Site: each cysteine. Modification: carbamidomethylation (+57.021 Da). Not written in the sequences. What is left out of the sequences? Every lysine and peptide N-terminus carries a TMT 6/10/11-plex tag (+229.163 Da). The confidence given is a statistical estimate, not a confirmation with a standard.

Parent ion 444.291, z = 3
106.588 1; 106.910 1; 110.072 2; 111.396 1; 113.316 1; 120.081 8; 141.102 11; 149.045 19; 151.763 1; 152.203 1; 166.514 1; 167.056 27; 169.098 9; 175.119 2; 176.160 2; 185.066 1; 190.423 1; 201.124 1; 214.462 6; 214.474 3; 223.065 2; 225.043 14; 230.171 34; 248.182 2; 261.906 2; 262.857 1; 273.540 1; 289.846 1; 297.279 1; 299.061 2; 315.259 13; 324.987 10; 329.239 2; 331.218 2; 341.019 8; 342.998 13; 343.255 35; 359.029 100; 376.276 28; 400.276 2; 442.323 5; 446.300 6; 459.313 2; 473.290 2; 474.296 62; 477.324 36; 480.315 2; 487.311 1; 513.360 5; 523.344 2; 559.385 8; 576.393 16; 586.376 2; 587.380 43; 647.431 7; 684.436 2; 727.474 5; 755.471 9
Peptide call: LMIPAVTK [confident, 99%]
Modified residues: only the fixed ones
Elemental formula: C56[13C]8H113N11[15N]2O14S
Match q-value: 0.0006
Protein match: Titin (Ttn, A2ASS6)
Residues the ladder does not order: none
What each peak is:
ion	m/z
internal PA-CO	141.102
internal PA	169.098
internal VT	201.124
tag ion	230.171
a(1)	315.259
b(1)	343.255
y(1)	376.276
a(2)	446.300
y(2)-H2O	459.313
b(2)	474.296
y(2)	477.324
a(3)	559.385
y(3)	576.393
b(3)	587.380
y(4)	647.431
b(4)	684.436
a(5)	727.474
b(5)	755.471

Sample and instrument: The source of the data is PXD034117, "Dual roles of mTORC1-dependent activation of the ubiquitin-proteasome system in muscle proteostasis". The origin of the sample is Mus musculus. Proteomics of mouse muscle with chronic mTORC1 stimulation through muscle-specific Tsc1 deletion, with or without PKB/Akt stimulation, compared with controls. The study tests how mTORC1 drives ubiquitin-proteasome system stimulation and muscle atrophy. Recorded for this sample: material: skeletal muscle. Proteolysis: trypsin. MS instrument: Q Exactive HF.